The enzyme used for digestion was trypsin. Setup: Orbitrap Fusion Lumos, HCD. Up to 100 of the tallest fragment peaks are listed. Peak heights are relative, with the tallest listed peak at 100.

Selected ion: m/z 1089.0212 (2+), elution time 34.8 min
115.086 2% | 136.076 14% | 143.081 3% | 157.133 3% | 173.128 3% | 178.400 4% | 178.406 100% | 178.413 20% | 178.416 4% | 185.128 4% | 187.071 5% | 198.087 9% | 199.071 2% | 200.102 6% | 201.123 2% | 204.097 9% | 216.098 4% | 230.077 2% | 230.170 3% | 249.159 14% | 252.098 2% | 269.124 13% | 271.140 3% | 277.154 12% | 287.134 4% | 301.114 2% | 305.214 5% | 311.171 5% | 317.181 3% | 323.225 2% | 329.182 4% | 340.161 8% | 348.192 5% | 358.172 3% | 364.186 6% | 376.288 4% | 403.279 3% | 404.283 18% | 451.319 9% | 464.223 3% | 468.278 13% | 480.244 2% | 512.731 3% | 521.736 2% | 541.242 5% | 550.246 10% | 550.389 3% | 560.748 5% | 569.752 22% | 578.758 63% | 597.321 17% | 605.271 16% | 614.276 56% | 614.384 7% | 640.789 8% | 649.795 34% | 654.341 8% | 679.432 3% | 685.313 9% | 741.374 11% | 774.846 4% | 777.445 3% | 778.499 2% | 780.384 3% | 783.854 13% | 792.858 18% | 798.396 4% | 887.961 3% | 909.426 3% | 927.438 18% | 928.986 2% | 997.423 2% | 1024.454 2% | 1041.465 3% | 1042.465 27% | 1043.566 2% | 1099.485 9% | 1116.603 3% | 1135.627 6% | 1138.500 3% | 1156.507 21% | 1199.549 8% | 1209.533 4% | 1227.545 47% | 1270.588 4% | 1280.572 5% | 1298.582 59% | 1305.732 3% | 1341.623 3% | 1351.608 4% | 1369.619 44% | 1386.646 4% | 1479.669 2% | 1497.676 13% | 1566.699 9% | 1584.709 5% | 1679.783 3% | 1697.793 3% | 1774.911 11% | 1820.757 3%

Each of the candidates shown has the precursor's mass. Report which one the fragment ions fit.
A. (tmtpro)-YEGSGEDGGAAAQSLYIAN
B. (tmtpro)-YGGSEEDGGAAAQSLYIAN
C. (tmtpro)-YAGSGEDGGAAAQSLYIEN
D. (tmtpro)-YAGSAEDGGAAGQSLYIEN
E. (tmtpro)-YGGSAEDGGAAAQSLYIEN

Select A ((tmtpro)-YEGSGEDGGAAAQSLYIAN). How many b and y ions match? 18 for A, 15 for B, 2 for C, 1 for D and 2 for E.

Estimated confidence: very strong, 99%
Annotation: 204.097 -> y2, 317.181 -> y3, 480.244 -> y4, 468.278 -> b1, 597.321 -> b2, 654.341 -> b3, 741.374 -> b4, 798.396 -> b5, 927.438 -> b6, 1042.465 -> b7, 1099.485 -> b8, 1156.507 -> b9, 1227.545 -> b10, 1298.582 -> b11, 1369.619 -> b12, 1497.676 -> b13, 1584.709 -> b14, 1697.793 -> b15, 187.071 -> y2-NH3, 780.384 -> b5-H2O, 909.426 -> b6-H2O, 1024.454 -> b7-H2O, 1138.500 -> b9-H2O, 1209.533 -> b10-H2O, 1280.572 -> b11-H2O, 1351.608 -> b12-H2O, 1479.669 -> b13-H2O, 1566.699 -> b14-H2O, 1679.783 -> b15-H2O, 1199.549 -> a10, 1270.588 -> a11, 1341.623 -> a12, 200.102 -> int. GAA, 230.077 -> int. DGG, 269.124 -> int. AQS-H2O, 271.140 -> int. AAQ, 287.134 -> int. AQS, 301.114 -> int. DGGA, 311.171 -> int. QSL-H2O, 329.182 -> int. QSL, 348.192 -> int. YIA, 358.172 -> int. AAQS, 364.186 -> int. SLY, 136.076 -> imm(Y), 305.214 -> intact tag